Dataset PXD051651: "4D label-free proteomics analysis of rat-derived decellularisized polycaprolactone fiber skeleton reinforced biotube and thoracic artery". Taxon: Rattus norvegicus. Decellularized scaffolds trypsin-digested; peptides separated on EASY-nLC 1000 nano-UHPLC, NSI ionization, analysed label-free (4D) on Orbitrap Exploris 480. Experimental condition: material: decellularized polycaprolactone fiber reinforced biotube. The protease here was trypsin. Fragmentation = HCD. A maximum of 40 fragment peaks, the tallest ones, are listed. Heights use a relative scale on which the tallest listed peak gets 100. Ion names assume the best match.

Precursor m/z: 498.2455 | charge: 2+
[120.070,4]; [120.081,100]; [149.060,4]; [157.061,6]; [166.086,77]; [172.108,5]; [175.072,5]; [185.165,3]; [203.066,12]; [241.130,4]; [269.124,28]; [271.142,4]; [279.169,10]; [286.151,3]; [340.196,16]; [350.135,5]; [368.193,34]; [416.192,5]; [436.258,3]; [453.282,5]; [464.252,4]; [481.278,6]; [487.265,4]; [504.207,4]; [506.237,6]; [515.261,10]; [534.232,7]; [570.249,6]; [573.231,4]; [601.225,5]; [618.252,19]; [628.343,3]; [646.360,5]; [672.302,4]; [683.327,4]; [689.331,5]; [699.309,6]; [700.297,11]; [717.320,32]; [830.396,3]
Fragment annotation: 166.086: y1 +F, 279.169: y2 +I, 646.360: y6, 203.066: b2 +SD, 350.135: b3 +F, 504.207: b5 +PG, 618.252: b6 +N, 717.320: b7 +V, 830.396: b8 +I, 601.225: b6-NH3, 699.309: b7-H2O, 700.297: b7-NH3, 175.072: a2, 269.124: internal PGN, 271.142: internal GNV, 368.193: internal PGNV, 416.192: internal FPGN, 481.278: internal PGNVI, 120.081: imm(F)
Candidate: SDFPGNVIF
Posterior probability: 0.99
Formula: C47H66N10O14; Mass error: +0.5 ppm; Matched intensity: 77%; Bonds covered: 6 of 8; Species: Rattus norvegicus; Precursor neutral mass: 994.476 Da; Cleavage: one end was not made by the enzyme; Order not fixed by the main ion series: S1-D2, P4-G5